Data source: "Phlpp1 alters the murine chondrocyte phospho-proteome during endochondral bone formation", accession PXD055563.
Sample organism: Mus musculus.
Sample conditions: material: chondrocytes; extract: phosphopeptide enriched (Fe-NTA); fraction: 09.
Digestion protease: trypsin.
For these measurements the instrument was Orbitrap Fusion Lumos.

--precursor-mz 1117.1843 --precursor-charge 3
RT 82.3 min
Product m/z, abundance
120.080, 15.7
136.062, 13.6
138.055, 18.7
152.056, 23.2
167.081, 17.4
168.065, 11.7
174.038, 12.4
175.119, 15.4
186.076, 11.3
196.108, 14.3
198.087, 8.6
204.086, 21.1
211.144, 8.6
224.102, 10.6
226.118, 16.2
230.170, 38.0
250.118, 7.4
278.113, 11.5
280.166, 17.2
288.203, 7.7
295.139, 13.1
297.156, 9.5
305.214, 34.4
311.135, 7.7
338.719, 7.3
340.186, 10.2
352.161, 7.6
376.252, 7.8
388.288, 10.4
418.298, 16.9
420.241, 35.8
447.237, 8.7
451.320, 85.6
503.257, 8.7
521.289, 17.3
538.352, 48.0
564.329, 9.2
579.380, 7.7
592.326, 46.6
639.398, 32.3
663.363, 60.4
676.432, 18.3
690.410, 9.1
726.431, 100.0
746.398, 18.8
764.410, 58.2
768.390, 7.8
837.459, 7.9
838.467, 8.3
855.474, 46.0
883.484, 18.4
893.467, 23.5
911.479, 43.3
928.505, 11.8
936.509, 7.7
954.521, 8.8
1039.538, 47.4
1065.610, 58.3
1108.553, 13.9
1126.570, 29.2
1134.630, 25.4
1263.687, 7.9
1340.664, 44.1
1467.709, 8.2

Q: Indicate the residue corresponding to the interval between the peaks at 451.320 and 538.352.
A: The peaks are 87.032 apart, matching serine (S) with residue mass 87.032.

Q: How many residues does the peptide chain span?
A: 25 amino acid residues.

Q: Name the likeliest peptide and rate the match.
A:
1) (+304.21)-DTAATFQSVDGS(+79.97)PQAEQS(+79.97)PLESTSK(+304.21) (99%)

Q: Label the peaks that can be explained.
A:
* 726.431 = y4+
* 451.320 = y1+
* 663.363 = b4+
* 1065.610 = y7+
* 764.410 = b5+
* 538.352 = y2+
* 1039.538 = b7+
* 592.326 = b3+
* 855.474 = y5+
* 1340.664 = b10+
* 911.479 = b6+
* 420.241 = b1+
* 305.214 = whole tag
* 639.398 = y3+
* 1126.570 = b8+
* 1134.630 = y8-H3PO4+
* 893.467 = b6-H2O+
* 746.398 = b5-H2O+
* 883.484 = a6+
* 521.289 = b2+
* 226.118 = internal-PQ
* 120.080 = immonium F
* 1108.553 = b8-H2O+
* 340.186 = internal-PLE
* 297.156 = internal-PQA
* 564.329 = a3+
* 211.144 = internal-PL
* 838.467 = y5-H2O+ isotope
* 837.459 = y5-H2O+

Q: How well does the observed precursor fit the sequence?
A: The calculated m/z comes out at 1117.1838, for an error of +0.4 ppm.

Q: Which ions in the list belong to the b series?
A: b1, b2, b3, b4, b5, b6, b7, b8 and b10.

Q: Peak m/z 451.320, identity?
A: Peak m/z 451.320 -> y1+: the last residue (K), charge 1+.